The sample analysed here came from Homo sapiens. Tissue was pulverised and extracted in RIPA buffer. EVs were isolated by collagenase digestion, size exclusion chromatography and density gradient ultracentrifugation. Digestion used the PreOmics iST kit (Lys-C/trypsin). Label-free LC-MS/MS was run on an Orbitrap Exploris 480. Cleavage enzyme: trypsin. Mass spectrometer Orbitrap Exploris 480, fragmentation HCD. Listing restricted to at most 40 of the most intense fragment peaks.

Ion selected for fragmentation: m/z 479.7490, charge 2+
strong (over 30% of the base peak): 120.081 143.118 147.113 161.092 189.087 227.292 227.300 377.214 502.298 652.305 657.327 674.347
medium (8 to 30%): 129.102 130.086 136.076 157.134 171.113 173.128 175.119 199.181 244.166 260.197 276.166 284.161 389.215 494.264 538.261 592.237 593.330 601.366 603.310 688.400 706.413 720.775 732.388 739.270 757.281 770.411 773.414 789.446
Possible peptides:
1) TSLYSM[Oxidation]IK (very strong, 99%)
PTMs: oxidation on M6; Molecular formula: C42H71N9O14S; Share of listed intensity explained: 30%; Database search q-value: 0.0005; Source protein: Annexin A5 (ANXA5, P08758); Protein positions: 294-301; Precursor neutral mass: 957.483 Da; Peptide ends: one end was not made by the enzyme; Residues the ladder does not order: T1-S2, S5-M6
Labelled peaks:
147.113	y1
260.197	y2
494.264	y4
657.327	y5
770.411	y6
189.087	b2
129.102	y1-H2O
130.086	y1-NH3
593.330	y5-CH4SO
706.413	y6-CH4SO
284.161	b3-H2O
161.092	a2
136.076	imm. Y